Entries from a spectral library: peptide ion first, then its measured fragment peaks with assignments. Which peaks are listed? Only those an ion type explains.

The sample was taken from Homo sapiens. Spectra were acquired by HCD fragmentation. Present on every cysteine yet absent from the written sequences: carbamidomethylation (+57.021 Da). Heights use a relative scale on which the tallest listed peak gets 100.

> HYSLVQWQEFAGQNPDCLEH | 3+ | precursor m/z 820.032
101.071 30 immonium Q
102.055 19 immonium E
110.072 28 immonium H
120.081 90 immonium F
136.076 38 immonium Y
156.077 23 y(1)
159.092 65 immonium W
186.087 9 GQ internal
201.123 13 SL internal
213.088 9 PD internal
215.139 8 LE-CO internal
228.134 9 VQ internal
243.133 8 LE internal
258.109 24 QE internal
301.129 33 b(2)
315.146 20 QW internal
385.661 8 y(6)++
444.186 22 WQE internal
457.734 9 b(7)++
501.247 17 b(4)
521.759 9 b(8)++
558.234 17 y(4)
586.281 47 b(9)++
600.316 44 b(5)
615.243 10 PDCLE internal
728.372 83 b(6)
770.310 100 y(6)
884.357 31 y(7)
914.460 29 b(7)
1042.496 9 b(8)
1069.428 38 y(9)
1140.467 18 y(10)
1171.557 36 b(9)
Match probability: 99%

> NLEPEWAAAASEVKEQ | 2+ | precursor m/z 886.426
102.054 14 immonium E
147.076 6 y(1)
199.108 5 EP-CO internal
200.138 51 a(2)
211.106 10 b(2)-NH3
227.102 22 EP internal
228.133 81 b(2)
258.107 7 y(2)-H2O
340.148 9 b(3)-NH3
357.176 54 b(3)
404.212 29 y(3)
413.179 15 PEW internal
484.214 13 PEWA internal
503.280 10 y(4)
555.255 6 PEWAA internal
626.293 9 PEWAAA internal
632.317 6 y(5)
708.341 33 y(13)++
719.354 23 y(6)
769.355 6 b(6)
790.390 25 y(7)
861.427 26 y(8)
932.465 33 y(9)
1003.502 29 y(10)
1189.581 19 y(11)
1318.618 6 y(12)
1397.669 5 y(13)-H2O
1398.657 6 y(13)-NH3
1415.676 100 y(13)
1544.717 11 y(14)
Match probability: 99%

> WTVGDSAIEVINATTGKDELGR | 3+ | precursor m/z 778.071
159.092 87 immonium W
175.120 34 y(1)
260.140 36 a(2)
270.125 60 b(2)-H2O
288.136 48 b(2)
300.157 38 ELG internal
369.195 26 b(3)-H2O
687.374 26 y(13)++
751.900 41 y(14)++
774.415 70 y(7)
808.439 38 y(15)++
843.954 25 y(16)++
875.457 31 y(8)
878.955 31 y(17)-NH3++
887.485 58 y(17)++
973.497 98 y(19)++
976.515 54 y(9)
1023.035 100 y(20)++
1047.547 35 y(10)
1073.566 25 y(21)++
1074.061 36 y(21)++ 13C
1161.594 64 y(11)
1274.677 50 y(12)
Match probability: 99%

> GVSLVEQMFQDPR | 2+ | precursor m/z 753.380
129.104 10 a(2)
157.099 4 b(2)
173.130 4 SL-CO internal
175.121 5 y(1)
185.167 7 LV-CO internal
201.126 8 SL internal
213.162 5 LV internal
226.121 8 b(3)-H2O
244.132 13 b(3)
272.175 100 y(2)
300.195 4 VSL internal
329.222 6 a(4)
339.207 23 b(4)-H2O
357.217 17 b(4)
387.203 15 y(3)
428.290 8 a(5)
438.277 7 b(5)-H2O
456.287 16 b(5)
515.263 12 y(4)
585.330 5 b(6)
662.333 24 y(5)
713.392 6 b(7)
744.383 4 p-H2O++
793.374 18 y(6)
844.429 7 b(8)
921.435 20 y(7)
1050.480 42 y(8)
1119.563 4 b(10)
1149.548 21 y(9)
1234.582 7 b(11)
Match probability: 99%

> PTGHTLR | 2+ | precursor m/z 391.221
110.072 19 immonium H
167.094 7 GH-CO internal
171.114 36 a(2)
175.120 39 y(1)
181.098 6 b(2)-H2O
195.089 15 GH internal
199.109 11 b(2)
238.120 6 b(3)-H2O
254.655 15 y(4)-H2O++
263.660 19 y(4)++
278.126 12 TGH-H2O internal
283.166 9 y(5)-H2O++
288.205 11 y(2)
292.171 8 y(5)++
296.137 15 TGH internal
333.689 6 y(6)-H2O++
342.695 9 y(6)++
389.253 39 y(3)
526.313 21 y(4)
583.334 100 y(5)
666.371 13 y(6)-H2O
684.382 97 y(6)
Match probability: 99%

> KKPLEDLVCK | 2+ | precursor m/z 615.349
101.107 8 a(1)
129.102 100 y(1)-H2O
130.086 17 y(1)-NH3
133.042 6 immonium C(cam)
147.112 28 y(1)
257.196 17 b(2)
307.141 19 y(2)
455.208 11 PLED internal
487.251 13 y(8)++
519.288 7 y(4)
568.290 12 PLEDL internal
763.355 8 y(6)
876.431 6 y(7)
973.499 63 y(8)
Match probability: 99%